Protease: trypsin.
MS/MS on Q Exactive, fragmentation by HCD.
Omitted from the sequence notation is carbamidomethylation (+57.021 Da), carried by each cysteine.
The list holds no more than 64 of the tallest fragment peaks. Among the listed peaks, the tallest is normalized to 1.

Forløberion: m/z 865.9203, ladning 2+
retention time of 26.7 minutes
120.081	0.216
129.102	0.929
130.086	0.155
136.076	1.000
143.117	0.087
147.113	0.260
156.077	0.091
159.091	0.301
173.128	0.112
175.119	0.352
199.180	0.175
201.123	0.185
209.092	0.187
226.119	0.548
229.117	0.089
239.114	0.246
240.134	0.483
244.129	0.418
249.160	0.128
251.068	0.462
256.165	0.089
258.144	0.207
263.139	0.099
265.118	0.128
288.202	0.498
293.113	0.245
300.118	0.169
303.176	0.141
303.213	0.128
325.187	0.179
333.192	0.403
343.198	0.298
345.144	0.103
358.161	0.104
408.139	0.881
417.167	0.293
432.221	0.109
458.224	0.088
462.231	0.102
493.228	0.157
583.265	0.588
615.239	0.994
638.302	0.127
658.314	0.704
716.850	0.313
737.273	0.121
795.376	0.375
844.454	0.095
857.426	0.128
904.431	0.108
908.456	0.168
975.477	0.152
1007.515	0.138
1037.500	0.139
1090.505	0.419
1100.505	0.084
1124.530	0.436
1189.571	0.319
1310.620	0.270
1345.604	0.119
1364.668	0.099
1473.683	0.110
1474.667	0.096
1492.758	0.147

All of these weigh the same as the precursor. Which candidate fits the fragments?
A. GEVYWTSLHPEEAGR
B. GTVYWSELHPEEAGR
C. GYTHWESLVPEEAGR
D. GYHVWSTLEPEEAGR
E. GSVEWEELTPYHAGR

Select B (GTVYWSELHPEEAGR).

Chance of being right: 90%
Explained peaks: 175.12 = y1, 303.18 = y3, 432.22 = y4, 658.31 = y6, 795.38 = y7, 908.46 = y8, 1037.50 = y9, 1124.53 = y10, 1310.62 = y11, 1473.68 = y12, 258.14 = b3, 240.13 = b3-H2O, 136.08 = imm(Y), 159.09 = imm(W)